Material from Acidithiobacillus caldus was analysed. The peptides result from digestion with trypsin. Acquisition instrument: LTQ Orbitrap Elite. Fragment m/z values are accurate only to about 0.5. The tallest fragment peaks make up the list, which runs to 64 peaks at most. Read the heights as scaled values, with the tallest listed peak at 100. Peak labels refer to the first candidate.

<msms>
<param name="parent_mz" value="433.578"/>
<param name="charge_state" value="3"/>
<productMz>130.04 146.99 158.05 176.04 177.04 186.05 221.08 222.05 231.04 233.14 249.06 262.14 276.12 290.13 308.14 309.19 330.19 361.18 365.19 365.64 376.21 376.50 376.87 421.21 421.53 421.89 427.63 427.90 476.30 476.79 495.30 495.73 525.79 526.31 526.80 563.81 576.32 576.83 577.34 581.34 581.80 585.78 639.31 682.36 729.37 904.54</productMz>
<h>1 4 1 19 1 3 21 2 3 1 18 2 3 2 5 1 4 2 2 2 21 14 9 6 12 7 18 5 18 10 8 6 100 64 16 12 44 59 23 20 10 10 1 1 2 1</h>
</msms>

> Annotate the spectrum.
{"146.99": "y1", "682.36": "y6", "476.30": "y8^2+", "525.79": "y9^2+", "576.32": "y10^2+", "249.06": "b2", "330.19": "b3-H2O", "221.08": "a2", "427.63": "precursor-H2O^3+"}

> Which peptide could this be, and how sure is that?
FTVLRSPHVDK (prob. 99%)

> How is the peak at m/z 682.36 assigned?
For m/z 682.36, the assignment is y6: the last 6 residues (SPHVDK), charge 1+.

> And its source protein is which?
Small ribosomal subunit protein uS10 (rpsJ, A0A1E7YQP5), residues 49 to 59.